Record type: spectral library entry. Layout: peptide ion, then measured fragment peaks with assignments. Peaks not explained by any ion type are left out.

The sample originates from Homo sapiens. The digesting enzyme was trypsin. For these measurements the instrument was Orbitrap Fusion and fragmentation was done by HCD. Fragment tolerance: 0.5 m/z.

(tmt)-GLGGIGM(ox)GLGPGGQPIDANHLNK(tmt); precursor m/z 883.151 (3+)
372.4 22 a2
376.3 61 y1
400.3 21 b2
457.4 20 b3
490.4 100 y2
491.4 34 y2+i
514.4 52 b4
603.5 93 y3
604.5 48 y3+i
627.5 61 b5
635.4 24 b13²⁺
684.5 56 b6
685.5 32 b6+i
740.5 47 y4
741.5 29 y4+i
854.6 29 y5
888.5 32 b8
925.6 27 y6
1001.7 30 b9
1040.6 32 y7
1058.6 30 b10
1250.8 50 y9
Confidence in the match: confident

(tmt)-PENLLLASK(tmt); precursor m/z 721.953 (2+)
376.3 100 y1
456.3 25 b2
463.4 33 y2
534.4 50 y3
570.3 40 b3
647.5 56 y4
655.5 27 a4
683.5 56 b4
760.6 32 y5
796.6 52 b5
909.7 52 b6
980.7 33 b7
987.7 22 y7
Confidence in the match: confident